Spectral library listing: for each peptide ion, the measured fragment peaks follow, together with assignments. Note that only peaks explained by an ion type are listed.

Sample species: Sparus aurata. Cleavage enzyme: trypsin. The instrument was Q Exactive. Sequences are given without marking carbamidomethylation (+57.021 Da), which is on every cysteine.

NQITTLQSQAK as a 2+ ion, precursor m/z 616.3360
#1 86.097   768 "imm L/I"
#2 87.055   371 "a1"
#3 101.071   471 "imm Q"
#4 129.102   887 "y1-H2O"
#5 130.086   436 "y1-NH3"
#6 147.112   718 "y1"
#7 187.143   128 "internal IT-CO"
#8 197.127   171 "internal IT-H2O"
#9 198.086   101 "internal QS-H2O"
#10 201.122   137 "y2-NH3"
#11 215.138   133 "internal IT"
#12 216.097   94 "internal QS"
#13 218.149   229 "y2"
#14 226.081   549 "b2-NH3"
#15 243.107   1000 "b2"
#16 346.206   90 "y3"
#17 356.190   220 "b3"
#18 433.238   269 "y4"
#19 561.297   216 "y5"
#20 674.379   197 "y6"
#21 775.426   245 "y7"
#22 876.473   756 "y8"
#23 989.557   379 "y9"
How sure: almost certain, 99%